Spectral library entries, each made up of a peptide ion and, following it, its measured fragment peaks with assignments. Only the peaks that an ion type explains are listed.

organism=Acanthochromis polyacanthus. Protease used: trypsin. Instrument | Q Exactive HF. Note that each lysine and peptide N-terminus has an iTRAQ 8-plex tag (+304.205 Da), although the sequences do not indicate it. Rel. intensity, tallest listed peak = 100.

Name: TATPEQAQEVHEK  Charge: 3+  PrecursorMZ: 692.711
mz:101.071 int:36 (Q immonium)
mz:110.071 int:88 (H immonium)
mz:200.103 int:18 (int QA)
mz:227.102 int:30 (int PE)
mz:258.108 int:18 (int EQ)
mz:305.210 int:25 (tag ion)
mz:355.160 int:46 (int PEQ)
mz:406.258 int:30 (b1)
mz:451.315 int:85 (y1)
mz:477.294 int:44 (b2)
mz:560.332 int:33 (b3-H2O)
mz:578.342 int:100 (b3)
mz:580.358 int:65 (y2)
mz:717.417 int:88 (y3)
mz:804.436 int:39 (b5)
mz:932.492 int:27 (b6)
mz:945.527 int:20 (y5)
mz:1003.535 int:29 (b7)
mz:1260.630 int:18 (b9)
Reliability: very high, 99%

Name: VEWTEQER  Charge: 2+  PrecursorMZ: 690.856
mz:101.071 int:6 (Q immonium)
mz:112.088 int:7 (R-NH3 immonium)
mz:158.092 int:9 (y1-NH3)
mz:159.092 int:18 (W immonium)
mz:175.119 int:100 (y1)
mz:258.108 int:6 (int EQ)
mz:304.162 int:8 (y2)
mz:305.211 int:19 (tag ion)
mz:376.285 int:18 (a1)
mz:404.278 int:64 (b1)
mz:415.192 int:6 (y3-NH3)
mz:432.219 int:23 (y3)
mz:533.320 int:30 (b2)
mz:561.258 int:6 (y4)
mz:662.308 int:16 (y5)
mz:719.401 int:5 (b3)
mz:848.388 int:34 (y6)
mz:949.484 int:6 (b5)
mz:977.430 int:66 (y7)
Reliability: very high, 99%